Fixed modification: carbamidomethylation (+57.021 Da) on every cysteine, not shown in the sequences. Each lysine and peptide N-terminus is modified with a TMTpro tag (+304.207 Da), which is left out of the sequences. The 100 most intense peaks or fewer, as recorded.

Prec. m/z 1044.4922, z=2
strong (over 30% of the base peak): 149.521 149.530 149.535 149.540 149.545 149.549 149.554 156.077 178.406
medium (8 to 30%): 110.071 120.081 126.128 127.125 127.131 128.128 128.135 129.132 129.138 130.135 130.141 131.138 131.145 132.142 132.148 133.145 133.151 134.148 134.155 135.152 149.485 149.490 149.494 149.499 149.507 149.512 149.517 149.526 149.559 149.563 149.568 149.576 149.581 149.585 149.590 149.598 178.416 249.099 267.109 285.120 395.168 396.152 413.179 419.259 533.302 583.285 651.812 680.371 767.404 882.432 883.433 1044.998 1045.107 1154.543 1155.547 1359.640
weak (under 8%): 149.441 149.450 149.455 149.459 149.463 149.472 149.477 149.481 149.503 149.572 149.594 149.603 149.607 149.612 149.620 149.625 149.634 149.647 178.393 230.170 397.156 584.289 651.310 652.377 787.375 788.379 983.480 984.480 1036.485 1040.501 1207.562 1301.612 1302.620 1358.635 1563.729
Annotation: 156.077 = y1; 285.120 = y2; 413.179 = y3; 583.285 = y5; 787.375 = y7; 419.259 = b1; 533.302 = b2; 680.371 = b3; 767.404 = b4; 882.432 = b5; 983.480 = b6; 1040.501 = b7; 1154.543 = b8; 1301.612 = b9; 1358.635 = b10; 267.109 = y2-H2O; 395.168 = y3-H2O; 396.152 = y3-NH3; 652.377 = a3; 110.071 = imm H; 120.081 = imm F; 126.128 = tag reporter; 127.125 = tag reporter; 127.131 = tag reporter; 128.128 = tag reporter; 128.135 = tag reporter; 129.132 = tag reporter; 129.138 = tag reporter; 130.135 = tag reporter; 130.141 = tag reporter; 131.138 = tag reporter; 131.145 = tag reporter; 132.142 = tag reporter; 132.148 = tag reporter; 133.145 = tag reporter; 133.151 = tag reporter; 134.148 = tag reporter; 134.155 = tag reporter; 135.152 = tag reporter; 397.156 = y3-NH3+i; 584.289 = y5+i; 883.433 = b5+i; 984.480 = b6+i; 1155.547 = b8+i; 1302.620 = b9+i; 1359.640 = b10+i
Peptide call: NNFSDTGNFGFGIQEH
Estimated confidence: 99%
Modified residues: only the fixed ones; Molecular formula: C86[13C]7H131N23[15N]2O30; Monoisotopic mass: 2086.9669 Da; Intensity explained: 38%; Backbone bonds with an ion: 14 of 15; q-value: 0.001; Species: Homo sapiens; Observed mass: 2086.970 Da; Residues the ladder does not order: G12-I13

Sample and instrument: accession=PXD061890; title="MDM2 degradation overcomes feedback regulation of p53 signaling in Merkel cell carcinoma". The sample was taken from Homo sapiens. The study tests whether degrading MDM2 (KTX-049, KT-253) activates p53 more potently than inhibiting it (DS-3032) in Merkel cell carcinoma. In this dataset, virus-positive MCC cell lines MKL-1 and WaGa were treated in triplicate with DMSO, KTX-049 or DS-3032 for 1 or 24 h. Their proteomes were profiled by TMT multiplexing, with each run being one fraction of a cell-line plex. The protease here was trypsin. Recorded with HCD fragmentation (instrument: Orbitrap Fusion Lumos).